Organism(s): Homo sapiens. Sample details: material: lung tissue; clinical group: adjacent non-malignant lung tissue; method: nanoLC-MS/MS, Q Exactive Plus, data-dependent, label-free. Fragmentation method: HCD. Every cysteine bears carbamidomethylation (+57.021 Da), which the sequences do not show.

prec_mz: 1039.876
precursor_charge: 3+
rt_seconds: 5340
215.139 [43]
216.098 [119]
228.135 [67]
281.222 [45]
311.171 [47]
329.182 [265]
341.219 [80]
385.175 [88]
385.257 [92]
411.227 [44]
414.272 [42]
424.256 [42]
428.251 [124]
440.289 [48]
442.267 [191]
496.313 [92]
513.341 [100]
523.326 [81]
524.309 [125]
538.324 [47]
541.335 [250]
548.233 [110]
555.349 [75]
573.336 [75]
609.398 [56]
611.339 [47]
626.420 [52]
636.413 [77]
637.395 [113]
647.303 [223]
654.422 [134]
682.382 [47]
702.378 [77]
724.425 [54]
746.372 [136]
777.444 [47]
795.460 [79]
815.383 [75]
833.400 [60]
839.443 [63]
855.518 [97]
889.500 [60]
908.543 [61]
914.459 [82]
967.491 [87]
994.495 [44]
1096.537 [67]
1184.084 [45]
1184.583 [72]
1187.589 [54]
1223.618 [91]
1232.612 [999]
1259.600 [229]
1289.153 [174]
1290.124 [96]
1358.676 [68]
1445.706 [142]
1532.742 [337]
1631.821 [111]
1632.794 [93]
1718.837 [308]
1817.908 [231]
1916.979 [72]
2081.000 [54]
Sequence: VLTNLLPGTEYVVSVSSVYEQHESTPLR
Confidence in the match: very strong
Explained intensity: 77%
Neutral mass: 3116.606 Da
Order not shown by the fragments: V1-N4, G8-Y11, S24-T25, P26-R28
Ions assigned: 385.257 -> y3; 573.336 -> y5; 702.378 -> y6; 839.443 -> y7; 967.491 -> y8; 1096.537 -> y9; 1259.600 -> y10; 1358.676 -> y11; 1445.706 -> y12; 1532.742 -> y13; 1631.821 -> y14; 1718.837 -> y15; 1817.908 -> y16; 1916.979 -> y17; 1184.084 -> y21^2; 1232.612 -> y22^2; 1289.153 -> y23^2; 428.251 -> b4; 541.335 -> b5; 654.422 -> b6; 1223.618 -> y22-H2O^2; 411.227 -> b4-NH3; 523.326 -> b5-H2O; 524.309 -> b5-NH3; 636.413 -> b6-H2O; 637.395 -> b6-NH3; 513.341 -> a5; 215.139 -> internal LT; 216.098 -> internal TN; 228.135 -> internal NL; 311.171 -> internal LTN-H2O; 329.182 -> internal LTN; 341.219 -> internal NLL; 385.175 -> internal PGTE; 442.267 -> internal LTNL; 548.233 -> internal PGTEY; 647.303 -> internal PGTEYV; 1184.583 -> y21^2+i